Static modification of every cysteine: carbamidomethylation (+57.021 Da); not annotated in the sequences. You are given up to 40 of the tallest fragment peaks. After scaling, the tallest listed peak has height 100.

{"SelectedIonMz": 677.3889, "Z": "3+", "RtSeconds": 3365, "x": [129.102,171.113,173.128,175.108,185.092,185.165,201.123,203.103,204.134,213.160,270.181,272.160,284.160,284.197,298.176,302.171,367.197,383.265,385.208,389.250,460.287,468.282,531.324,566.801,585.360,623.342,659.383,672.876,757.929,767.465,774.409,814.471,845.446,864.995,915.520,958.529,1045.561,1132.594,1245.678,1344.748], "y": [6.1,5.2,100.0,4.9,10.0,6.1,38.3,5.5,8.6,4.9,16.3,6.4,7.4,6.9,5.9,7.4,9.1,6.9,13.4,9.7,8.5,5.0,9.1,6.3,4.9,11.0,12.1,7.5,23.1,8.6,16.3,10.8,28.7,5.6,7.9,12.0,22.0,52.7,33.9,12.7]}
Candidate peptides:
  SLTTLGLVISSLADQAAGKGK, secure
Molecular formula: C88H156N24O30; Precursor error: +1.5 ppm; Residues the ladder does not order: S1-L2, G6-L7, G18-K19, G20-K21
Fragment matches:
ion	m/z
a2	173.128
y12	1132.594
b2	201.123
y13	1245.678
y9	845.446
y16^2+	757.929
y11	1045.561
int(GLV)	270.181
y8	774.409
b4-H2O	385.208
y14	1344.748
y7	659.383
y10	958.529
y13^2+	623.342
y17^2+	814.471
int(TT-H2O)	185.092
y4	389.250
y6	531.324
y2	204.134
b8-H2O	767.465
y5	460.287
y19^2+	915.520
y14^2+	672.876
b3-H2O	284.160
b3	302.171
int(LGLV)	383.265
int(LGL)	284.197
int(TLG)	272.160
y12^2+	566.801
y1-H2O	129.102
int(LV-CO)	185.165
y18^2+	864.995
int(TT)	203.103
int(LG)	171.113
int(TT-CO)	175.108
int(LV)	213.160

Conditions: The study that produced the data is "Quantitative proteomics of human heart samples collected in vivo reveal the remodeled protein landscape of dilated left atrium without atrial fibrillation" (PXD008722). Organism of origin: Homo sapiens. The sample: material: right atrium biopsy; clinical group: mitral valve regurgitation; fraction: 7. Peptides were produced with trypsin as the protease. Tandem mass spectra were obtained on Q Exactive by means of HCD fragmentation.